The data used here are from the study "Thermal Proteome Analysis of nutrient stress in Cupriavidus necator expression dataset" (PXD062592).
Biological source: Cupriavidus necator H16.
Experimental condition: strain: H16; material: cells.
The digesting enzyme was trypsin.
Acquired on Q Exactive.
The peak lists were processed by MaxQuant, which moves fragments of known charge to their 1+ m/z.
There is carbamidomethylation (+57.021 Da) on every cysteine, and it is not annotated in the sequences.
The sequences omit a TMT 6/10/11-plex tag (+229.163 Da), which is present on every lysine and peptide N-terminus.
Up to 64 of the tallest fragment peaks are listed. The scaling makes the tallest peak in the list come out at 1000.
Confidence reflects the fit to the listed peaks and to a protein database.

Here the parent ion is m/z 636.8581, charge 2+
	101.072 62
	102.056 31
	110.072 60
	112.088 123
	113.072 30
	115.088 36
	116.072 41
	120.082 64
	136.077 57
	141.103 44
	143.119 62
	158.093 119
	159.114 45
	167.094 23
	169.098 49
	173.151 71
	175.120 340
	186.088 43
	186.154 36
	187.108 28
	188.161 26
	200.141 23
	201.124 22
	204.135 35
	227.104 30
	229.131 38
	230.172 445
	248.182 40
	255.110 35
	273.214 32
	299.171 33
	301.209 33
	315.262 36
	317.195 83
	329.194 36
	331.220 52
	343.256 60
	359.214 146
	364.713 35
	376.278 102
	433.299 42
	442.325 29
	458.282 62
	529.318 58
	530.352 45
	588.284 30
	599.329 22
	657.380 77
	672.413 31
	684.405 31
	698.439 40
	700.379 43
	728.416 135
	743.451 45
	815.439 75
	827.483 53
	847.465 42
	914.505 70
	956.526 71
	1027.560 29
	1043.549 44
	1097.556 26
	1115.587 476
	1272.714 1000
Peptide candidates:
1. EVAQAVEAAR	99%
PTMs: only the fixed ones
Calculated mass: 1271.7037 Da
Precursor mass error: -1.6 ppm
Matched intensity: 59%
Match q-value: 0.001
Source protein: Fumarate hydratase (PHG177, Q7WXF7)
Residues: 61-70
Protein's organism: Cupriavidus necator
Precursor neutral mass: 1271.702 Da
Residues whose order the peaks leave open: none
Ions assigned: imm(Q) = 101.072, imm(E) = 102.056, imm(R-NH3) = 112.088, y1-NH3 = 158.093, y1 = 175.120, y2-NH3 = 229.131, cleaved tag = 230.172, int. VAQ = 299.171, y3 = 317.195, a1 = 331.220, b1 = 359.214, b2 = 458.282, b3 = 529.318, b4 = 657.380, b5 = 728.416, y8 = 815.439, b6 = 827.483, y9 = 914.505, b7 = 956.526, b8 = 1027.560, prec = 1272.714